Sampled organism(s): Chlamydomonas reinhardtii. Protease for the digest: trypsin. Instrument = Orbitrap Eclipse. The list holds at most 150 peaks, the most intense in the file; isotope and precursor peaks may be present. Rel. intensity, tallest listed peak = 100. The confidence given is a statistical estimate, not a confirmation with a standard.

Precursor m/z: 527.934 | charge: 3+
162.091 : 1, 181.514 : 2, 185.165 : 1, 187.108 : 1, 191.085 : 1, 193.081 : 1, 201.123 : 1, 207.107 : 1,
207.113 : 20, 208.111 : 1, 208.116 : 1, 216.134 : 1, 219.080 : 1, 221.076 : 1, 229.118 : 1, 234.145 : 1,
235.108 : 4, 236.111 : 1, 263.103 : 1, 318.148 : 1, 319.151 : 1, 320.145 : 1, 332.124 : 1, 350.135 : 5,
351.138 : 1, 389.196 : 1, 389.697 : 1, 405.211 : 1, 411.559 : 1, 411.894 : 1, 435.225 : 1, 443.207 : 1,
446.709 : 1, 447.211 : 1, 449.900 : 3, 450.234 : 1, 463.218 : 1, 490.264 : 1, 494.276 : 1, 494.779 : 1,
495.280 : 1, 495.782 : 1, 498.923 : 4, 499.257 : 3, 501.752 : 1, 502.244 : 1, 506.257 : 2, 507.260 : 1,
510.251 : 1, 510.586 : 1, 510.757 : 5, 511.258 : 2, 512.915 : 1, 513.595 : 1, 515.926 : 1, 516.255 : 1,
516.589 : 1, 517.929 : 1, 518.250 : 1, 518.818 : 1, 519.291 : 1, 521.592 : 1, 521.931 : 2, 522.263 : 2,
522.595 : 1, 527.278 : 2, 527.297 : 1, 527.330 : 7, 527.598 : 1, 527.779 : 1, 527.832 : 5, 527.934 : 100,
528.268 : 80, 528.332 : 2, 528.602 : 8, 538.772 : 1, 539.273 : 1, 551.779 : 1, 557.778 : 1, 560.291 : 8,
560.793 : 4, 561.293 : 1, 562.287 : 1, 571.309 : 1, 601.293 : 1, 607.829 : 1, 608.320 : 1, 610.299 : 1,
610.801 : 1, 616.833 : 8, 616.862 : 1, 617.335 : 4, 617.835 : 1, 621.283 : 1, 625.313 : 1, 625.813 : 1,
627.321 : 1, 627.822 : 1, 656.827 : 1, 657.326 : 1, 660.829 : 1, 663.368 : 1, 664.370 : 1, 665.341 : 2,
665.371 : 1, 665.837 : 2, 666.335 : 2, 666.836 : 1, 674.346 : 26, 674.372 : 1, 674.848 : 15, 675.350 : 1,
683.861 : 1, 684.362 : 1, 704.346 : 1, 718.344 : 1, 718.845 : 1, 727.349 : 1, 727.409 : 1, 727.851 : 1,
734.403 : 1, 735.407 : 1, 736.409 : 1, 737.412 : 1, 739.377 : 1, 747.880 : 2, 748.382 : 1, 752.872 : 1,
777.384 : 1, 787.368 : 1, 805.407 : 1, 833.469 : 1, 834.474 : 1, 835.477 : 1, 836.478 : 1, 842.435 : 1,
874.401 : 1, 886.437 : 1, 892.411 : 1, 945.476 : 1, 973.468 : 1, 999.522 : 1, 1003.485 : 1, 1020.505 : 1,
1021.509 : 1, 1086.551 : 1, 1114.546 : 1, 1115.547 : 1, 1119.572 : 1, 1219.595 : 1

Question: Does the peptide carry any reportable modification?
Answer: Modifications to report: none.

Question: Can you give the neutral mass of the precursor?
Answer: That works out to 1580.780 Da: (m/z − 1.00728) × 3.

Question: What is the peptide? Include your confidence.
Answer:
* SFDLVKDRDTGNSK	confident, 99%

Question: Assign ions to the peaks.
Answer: 201.123 int(DL-CO), 207.113 a2, 208.116 a2 isotope, 216.134 y2-H2O, 229.118 int(DL), 234.145 y2, 235.108 b2, 236.111 b2 isotope, 263.103 int(FD), 332.124 b3-H2O, 350.135 b3, 351.138 b3 isotope, 389.196 y7(2+), 389.697 y7(2+) isotope, 405.211 y4, 411.559 y11(3+), 411.894 y11(3+) isotope, 435.225 a4, 446.709 y8(2+), 447.211 y8(2+) isotope, 449.900 y12(3+), 450.234 y12(3+) isotope, 463.218 b4, 498.923 y13(3+), 499.257 y13(3+) isotope, 501.752 y9-H2O(2+), 502.244 y9-NH3(2+), 506.257 y5, 507.260 y5 isotope, 510.757 y9(2+), 511.258 y9(2+) isotope, 521.931 parent-H2O(3+), 522.263 parent-H2O(3+) isotope, 522.595 parent-H2O(3+) 2nd isotope, 527.934 parent(3+), 528.268 parent(3+) isotope, 528.602 parent(3+) 2nd isotope, 538.772 b9(2+), 539.273 b9(2+) isotope, 551.779 y10-NH3(2+), 560.291 y10(2+), 560.793 y10(2+) isotope, 561.293 y10(2+) 2nd isotope, 562.287 b5, 607.829 y11-H2O(2+), 608.320 y11-NH3(2+), 616.833 y11(2+), 617.335 y11(2+) isotope, 617.835 y11(2+) 2nd isotope, 621.283 y6, 665.341 y12-H2O(2+), 665.837 y12-H2O(2+) isotope, 666.335 y12-H2O(2+) 2nd isotope, 666.836 y12-H2O(2+) 3rd isotope, 674.346 y12(2+), 674.848 y12(2+) isotope, 675.350 y12(2+) 2nd isotope, 718.344 b13(2+), 718.845 b13(2+) isotope, 747.880 y13(2+), 748.382 y13(2+) isotope, 777.384 y7, 805.407 b7, 874.401 y8-H2O, 892.411 y8, 1003.485 y9-NH3, 1020.505 y9, 1021.509 y9 isotope, 1119.572 y10